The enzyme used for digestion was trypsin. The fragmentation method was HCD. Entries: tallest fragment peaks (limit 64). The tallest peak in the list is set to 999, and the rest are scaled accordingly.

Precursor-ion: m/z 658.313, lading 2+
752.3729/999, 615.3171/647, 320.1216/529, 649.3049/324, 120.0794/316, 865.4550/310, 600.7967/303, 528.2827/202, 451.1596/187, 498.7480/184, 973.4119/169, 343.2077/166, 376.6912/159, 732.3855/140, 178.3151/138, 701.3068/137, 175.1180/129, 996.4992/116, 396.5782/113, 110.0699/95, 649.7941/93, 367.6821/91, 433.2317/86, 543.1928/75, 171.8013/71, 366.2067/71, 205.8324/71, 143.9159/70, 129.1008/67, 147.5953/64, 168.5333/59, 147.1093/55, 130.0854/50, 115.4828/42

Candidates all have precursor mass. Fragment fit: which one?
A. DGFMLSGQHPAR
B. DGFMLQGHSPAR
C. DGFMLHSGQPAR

Pick C, DGFMLHSGQPAR. Matched b and y ions stand at 12 for A, 12 for B and 15 for C.

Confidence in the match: 0.99
Assigned peaks: y7 = 752.3729; y6 = 615.3171; b3 = 320.1216; prec-H2O++ = 649.3049; immonium F = 120.0794; y8 = 865.4550; y11++ = 600.7967; y5 = 528.2827; b4 = 451.1596; y9++ = 498.7480; b9 = 973.4119; y3 = 343.2077; y7++ = 376.6912; b6 = 701.3068; y1 = 175.1180; y9 = 996.4992; immonium H = 110.0699; prec-NH3++ = 649.7941; y7-H2O++ = 367.6821; y8++ = 433.2317